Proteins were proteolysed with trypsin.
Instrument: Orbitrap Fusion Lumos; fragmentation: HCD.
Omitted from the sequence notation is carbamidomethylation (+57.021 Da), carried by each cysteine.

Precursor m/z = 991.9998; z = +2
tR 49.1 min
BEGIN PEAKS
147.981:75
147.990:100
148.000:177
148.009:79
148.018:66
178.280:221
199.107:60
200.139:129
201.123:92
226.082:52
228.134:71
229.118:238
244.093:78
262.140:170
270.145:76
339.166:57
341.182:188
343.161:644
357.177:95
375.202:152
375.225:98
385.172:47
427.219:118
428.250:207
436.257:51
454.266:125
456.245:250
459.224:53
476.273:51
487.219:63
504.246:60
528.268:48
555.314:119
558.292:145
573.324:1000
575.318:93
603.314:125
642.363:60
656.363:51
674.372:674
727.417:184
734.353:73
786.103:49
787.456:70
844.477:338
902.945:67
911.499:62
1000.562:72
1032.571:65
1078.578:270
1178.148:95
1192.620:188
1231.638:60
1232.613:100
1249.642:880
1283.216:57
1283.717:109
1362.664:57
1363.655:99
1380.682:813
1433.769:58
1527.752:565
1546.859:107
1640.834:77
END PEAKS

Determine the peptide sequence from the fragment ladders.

The precursor appears at m/z 991.9998 with charge 2+; its neutral mass is 1981.985 Da.

The y ladder begins at 19.018 (water plus a proton) and is read from the C-terminus:
y2 262.140: +243.122 = tentatively D + K, or R + S, order unknown
y3 375.225: +113.085 = L/I
y4 476.273: +101.048 = T
y5 573.324: +97.051 = P
y6 674.372: +101.048 = T
y7 787.456: +113.084 = L/I
y8 844.477: +57.021 = G
y10 1078.578: +234.101 = tentatively A + Y, or F + S, or H + P, order unknown
y11 1192.620: +114.042 = N
y12 1249.642: +57.022 = G
y13 1380.682: +131.040 = M
y14 1527.752: +147.070 = F
y15 1640.834: +113.082 = L/I
Whole peptide (MH+) minus the last y ion: 342.16 = an unassigned stretch

b series, read from the N-terminus, starting from a proton (1.007):
b2 229.118: +228.111 = tentatively D + L/I, or E + V, or M + P, order unknown
b3 343.161: +114.043 = N
b4 456.245: +113.084 = L/I
b5 603.314: +147.069 = F
b6 734.353: +131.039 = M

Together the steps give (228.111 Da)NLFMGN(234.101 Da)GLTPTL(243.122 Da), with each open stretch written as its mass. Read L as L or I.

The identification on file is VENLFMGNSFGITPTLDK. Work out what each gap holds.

VE accounts for the 228.111 gap (calc. 228.111).
SF accounts for the 234.101 gap (calc. 234.100).
DK accounts for the 243.122 gap (calc. 243.122).
Total: 1981.982 Da calculated, 1981.985 Da from the precursor.

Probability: 99%
What each peak is: 199.107 [int(TP)]; 200.139 [int(NL-CO)]; 201.123 [a2]; 226.082 [int(EN-H2O)]; 228.134 [int(NL)]; 229.118 [b2]; 244.093 [int(EN)]; 262.140 [y2]; 339.166 [int(ENL-H2O)]; 343.161 [b3]; 357.177 [int(ENL)]; 375.202 [int(NLF)]; 375.225 [y3]; 427.219 [int(PTLD)]; 428.250 [a4]; 456.245 [b4]; 476.273 [y4]; 504.246 [int(ENLF)]; 555.314 [y5-H2O]; 573.324 [y5]; 575.318 [a5]; 603.314 [b5]; 656.363 [y6-H2O]; 674.372 [y6]; 734.353 [b6]; 787.456 [y7]; 844.477 [y8]; 1078.578 [y10]; 1192.620 [y11]; 1231.638 [y12-H2O]; 1232.613 [y12-NH3]; 1249.642 [y12]; 1362.664 [y13-H2O]; 1363.655 [y13-NH3]; 1380.682 [y13]; 1527.752 [y14]; 1640.834 [y15]